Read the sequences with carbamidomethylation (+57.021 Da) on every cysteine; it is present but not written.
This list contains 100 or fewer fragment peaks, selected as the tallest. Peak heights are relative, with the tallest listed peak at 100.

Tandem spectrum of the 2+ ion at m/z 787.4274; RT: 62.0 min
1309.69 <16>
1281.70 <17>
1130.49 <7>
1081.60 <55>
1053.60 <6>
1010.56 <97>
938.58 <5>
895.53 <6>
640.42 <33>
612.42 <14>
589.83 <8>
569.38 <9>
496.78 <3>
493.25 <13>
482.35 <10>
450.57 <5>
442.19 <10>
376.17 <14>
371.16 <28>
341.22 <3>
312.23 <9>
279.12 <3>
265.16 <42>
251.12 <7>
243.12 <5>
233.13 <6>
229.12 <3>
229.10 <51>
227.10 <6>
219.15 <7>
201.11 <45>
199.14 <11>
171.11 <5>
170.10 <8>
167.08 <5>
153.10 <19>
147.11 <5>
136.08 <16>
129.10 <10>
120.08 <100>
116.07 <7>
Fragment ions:
m/z 265.16: y2+
m/z 493.25: y4+
m/z 482.35: b4+
m/z 569.38: b5+
m/z 640.42: b6+
m/z 895.53: b9+
m/z 1010.56: b10+
m/z 1081.60: b11+
m/z 589.83: b12++
m/z 1309.69: b13+
m/z 496.78: b10-H2O++
m/z 612.42: a6+
m/z 1053.60: a11+
m/z 1281.70: a13+
m/z 201.11: internal PM-CO
m/z 229.10: internal PM
m/z 251.12: internal MF-CO
m/z 279.12: internal MF
m/z 371.16: internal PSAD
m/z 376.17: internal PMF
m/z 442.19: internal PSADA
m/z 120.08: imm F
Likeliest peptide: RVIISAPSADAPMFV (confidence 99%)
Monoisotopic mass: 1572.8334 Da
Mass error: +4.3 ppm
Matched intensity: 81%
Neutral mass: 1572.840 Da
Order not fixed by the main ion series: R1-I4, P7-A9, F14-V15

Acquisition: This sample is of Equus caballus origin. Recorded for this sample: material: synovial fluid; extract: ProteoMiner depleted. Digest: trypsin. Instrument: Q Exactive.